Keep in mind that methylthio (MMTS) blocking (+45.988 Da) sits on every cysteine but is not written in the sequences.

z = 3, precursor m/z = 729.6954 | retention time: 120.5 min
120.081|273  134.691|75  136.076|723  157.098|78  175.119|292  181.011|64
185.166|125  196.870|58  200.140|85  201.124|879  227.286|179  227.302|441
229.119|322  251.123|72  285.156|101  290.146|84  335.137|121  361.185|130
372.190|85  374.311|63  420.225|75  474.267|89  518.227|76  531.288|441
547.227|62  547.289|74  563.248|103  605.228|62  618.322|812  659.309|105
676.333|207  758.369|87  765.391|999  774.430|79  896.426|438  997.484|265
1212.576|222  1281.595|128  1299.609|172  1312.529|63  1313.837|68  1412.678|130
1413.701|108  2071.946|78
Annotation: 765.391 -> y7, 201.124 -> a2, 618.322 -> y6, 136.076 -> Imm-Y, 531.288 -> y5, 896.426 -> y8, 229.119 -> b2, 175.119 -> y1, 120.081 -> Imm-F, 997.484 -> y9, 1212.576 -> y12, 676.333 -> b6, 1299.609 -> y13, 361.185 -> y3, 1412.678 -> y14, 1281.595 -> y13-H2O, 335.137 -> YGN internal, 659.309 -> b6-NH3, 563.248 -> b5, 285.156 -> GNI internal, 474.267 -> y4, 758.369 -> b7-NH3, 290.146 -> y2
Suggested sequence: DLYGNIVLSGGTTMFSGIADR
Estimated confidence: 99%
Modified residues: none
Molecular formula: C95H151N25O32S
Precursor mass error: -1.6 ppm
Matched intensity: 77%
Cleavages seen: 15 of 20
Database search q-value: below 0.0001

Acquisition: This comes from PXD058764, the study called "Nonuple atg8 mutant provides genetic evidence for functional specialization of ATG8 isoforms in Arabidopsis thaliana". The analysed material came from Arabidopsis thaliana. The study tests whether the nine ATG8 isoforms of Arabidopsis thaliana have specialised functions, using a nonuple atg8 mutant complemented with single isoforms. Proximity labelling proteomics (TurboID fused to ATG8A or ATG8H, with TurboID alone as control) in seedlings under nitrogen starvation or control medium identifies isoform-specific interactors. Recorded for this sample: strain: Col-0; material: seedlings, 7-day-old; extract: streptavidin pull-down of biotinylated proteins, on-bead trypsin digest. The digest was prepared with trypsin. The fragmentation method was HCD, and the measurements were made on Orbitrap Exploris 480.